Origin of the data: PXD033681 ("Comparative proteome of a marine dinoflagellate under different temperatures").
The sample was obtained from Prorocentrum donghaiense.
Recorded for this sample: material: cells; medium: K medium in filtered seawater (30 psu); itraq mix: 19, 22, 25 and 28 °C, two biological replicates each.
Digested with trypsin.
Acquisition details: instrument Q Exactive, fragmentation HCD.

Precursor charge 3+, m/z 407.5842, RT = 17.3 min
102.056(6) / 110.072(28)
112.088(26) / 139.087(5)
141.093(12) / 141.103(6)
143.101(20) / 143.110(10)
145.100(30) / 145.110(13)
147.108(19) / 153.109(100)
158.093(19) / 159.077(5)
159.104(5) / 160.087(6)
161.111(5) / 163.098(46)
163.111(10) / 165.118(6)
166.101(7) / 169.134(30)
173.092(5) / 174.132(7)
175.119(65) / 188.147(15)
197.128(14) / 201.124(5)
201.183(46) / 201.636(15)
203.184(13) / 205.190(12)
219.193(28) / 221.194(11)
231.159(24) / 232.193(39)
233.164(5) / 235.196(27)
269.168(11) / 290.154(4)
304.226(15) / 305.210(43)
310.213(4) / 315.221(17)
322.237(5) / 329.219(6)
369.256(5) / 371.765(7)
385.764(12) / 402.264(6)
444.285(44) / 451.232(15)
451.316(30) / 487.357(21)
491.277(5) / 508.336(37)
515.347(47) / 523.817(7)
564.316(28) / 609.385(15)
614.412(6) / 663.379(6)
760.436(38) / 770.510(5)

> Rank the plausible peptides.
#1 (itraq8)-RPVLFER - 0.95

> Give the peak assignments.
  175.119 y1
  451.232 y3
  564.316 y4
  663.379 y5
  760.436 y6
  231.159 b1(2+)
  329.219 b3(2+)
  770.510 b4
  385.764 b4(2+)
  523.817 b6(2+)
  158.093 y1-NH3
  102.056 Imm-E
  112.088 Imm-R-NH3
  305.210 whole tag

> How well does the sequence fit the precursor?
We calculate m/z 407.5854, so the error is -3.0 ppm.

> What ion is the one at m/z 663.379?
m/z 663.379, ion y5, the last 5 residues (VLFER), charge 1+.

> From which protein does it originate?
Uncharacterized protein (PCOR1329_LOCUS39480, A0ABN9TJC8, Prorocentrum cordatum), residues 128 to 134.

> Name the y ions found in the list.
y1, y3, y4, y5 and y6.